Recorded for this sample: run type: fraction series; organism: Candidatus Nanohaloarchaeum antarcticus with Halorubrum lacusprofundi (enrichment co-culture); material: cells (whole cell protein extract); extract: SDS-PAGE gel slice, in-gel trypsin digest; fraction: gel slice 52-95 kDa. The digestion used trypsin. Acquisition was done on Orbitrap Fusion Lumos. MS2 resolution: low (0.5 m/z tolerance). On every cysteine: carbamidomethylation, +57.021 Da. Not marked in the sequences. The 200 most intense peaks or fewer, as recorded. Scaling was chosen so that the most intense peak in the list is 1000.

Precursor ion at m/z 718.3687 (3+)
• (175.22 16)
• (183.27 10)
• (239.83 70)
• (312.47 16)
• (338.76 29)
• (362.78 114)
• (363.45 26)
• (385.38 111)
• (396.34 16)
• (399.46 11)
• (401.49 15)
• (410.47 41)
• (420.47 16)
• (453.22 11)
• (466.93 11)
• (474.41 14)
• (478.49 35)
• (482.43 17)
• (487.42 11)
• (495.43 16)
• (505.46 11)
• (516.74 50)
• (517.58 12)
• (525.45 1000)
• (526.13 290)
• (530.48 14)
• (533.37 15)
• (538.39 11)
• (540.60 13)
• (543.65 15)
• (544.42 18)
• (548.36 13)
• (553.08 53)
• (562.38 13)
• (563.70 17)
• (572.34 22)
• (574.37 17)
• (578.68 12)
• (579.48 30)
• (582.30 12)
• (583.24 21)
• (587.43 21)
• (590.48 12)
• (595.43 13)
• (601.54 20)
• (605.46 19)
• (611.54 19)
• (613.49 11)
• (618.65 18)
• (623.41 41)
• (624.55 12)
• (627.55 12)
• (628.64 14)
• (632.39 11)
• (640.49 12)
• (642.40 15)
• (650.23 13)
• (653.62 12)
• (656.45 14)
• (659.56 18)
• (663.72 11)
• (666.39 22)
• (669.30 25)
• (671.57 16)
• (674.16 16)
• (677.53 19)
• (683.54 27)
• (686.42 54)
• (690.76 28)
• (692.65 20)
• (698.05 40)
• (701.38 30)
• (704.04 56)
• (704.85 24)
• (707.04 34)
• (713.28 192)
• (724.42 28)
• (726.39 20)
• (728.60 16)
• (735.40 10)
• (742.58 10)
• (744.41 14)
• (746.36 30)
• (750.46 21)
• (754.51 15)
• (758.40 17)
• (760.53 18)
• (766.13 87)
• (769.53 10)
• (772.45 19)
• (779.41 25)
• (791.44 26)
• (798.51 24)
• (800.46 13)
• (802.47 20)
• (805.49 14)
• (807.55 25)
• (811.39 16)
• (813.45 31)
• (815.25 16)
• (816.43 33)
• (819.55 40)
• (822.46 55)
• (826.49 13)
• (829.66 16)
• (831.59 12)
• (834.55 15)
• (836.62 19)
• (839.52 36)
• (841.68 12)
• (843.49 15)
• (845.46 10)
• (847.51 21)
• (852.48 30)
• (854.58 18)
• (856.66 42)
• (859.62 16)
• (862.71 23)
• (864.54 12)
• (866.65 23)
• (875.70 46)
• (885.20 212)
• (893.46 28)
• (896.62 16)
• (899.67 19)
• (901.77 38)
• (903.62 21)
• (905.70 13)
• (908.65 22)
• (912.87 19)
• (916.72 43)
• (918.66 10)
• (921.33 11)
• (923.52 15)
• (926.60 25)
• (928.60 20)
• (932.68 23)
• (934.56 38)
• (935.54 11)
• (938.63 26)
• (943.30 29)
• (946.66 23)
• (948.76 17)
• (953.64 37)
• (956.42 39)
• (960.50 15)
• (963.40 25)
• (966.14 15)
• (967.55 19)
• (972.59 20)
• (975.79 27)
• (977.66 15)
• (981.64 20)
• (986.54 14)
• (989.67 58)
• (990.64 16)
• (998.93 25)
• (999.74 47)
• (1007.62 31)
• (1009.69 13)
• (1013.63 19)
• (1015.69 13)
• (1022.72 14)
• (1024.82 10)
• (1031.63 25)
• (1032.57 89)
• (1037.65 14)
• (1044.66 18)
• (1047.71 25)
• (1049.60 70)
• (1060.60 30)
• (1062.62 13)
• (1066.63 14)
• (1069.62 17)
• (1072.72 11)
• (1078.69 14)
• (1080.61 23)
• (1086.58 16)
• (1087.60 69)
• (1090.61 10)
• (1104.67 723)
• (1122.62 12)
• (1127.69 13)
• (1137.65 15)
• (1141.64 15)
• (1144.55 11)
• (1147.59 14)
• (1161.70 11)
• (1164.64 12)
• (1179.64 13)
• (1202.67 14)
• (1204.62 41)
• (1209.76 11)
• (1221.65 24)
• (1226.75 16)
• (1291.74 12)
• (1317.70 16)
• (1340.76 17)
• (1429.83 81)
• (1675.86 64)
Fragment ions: 478.49 -> y3; 724.42 -> y5; 362.78 -> y5^2; 839.52 -> y6; 1049.60 -> y8; 525.45 -> y8^2; 1221.65 -> y10; 766.13 -> y13^2; 816.43 -> y14^2; 885.20 -> y15^2; 385.38 -> b3; 623.41 -> b5; 819.55 -> b7; 932.68 -> b8; 989.67 -> b9; 1104.67 -> b10; 1429.83 -> b13; 1675.86 -> b15; 916.72 -> b16^2; 822.46 -> y6-NH3; 934.56 -> y7-H2O; 1031.63 -> y8-H2O; 1032.57 -> y8-NH3; 1204.62 -> y10-NH3; 1087.60 -> b10-NH3; 624.55 -> b5 iso1; 935.54 -> y7-H2O iso1; 990.64 -> b9 iso1
Possible identities: {"RLDHTPVIGDPIDMDRFR": 0.99}
Elemental formula: C93H149N29O28S
Theoretical neutral mass: 2152.0848 Da
Precursor mass error: -0.2 ppm
Matched intensity: 46%
Cleavages seen: 11 of 17
Neutral mass: 2152.084 Da
Order not shown by the fragments: R1-D3, P6-V7, P11-I12, M14-D15, F17-R18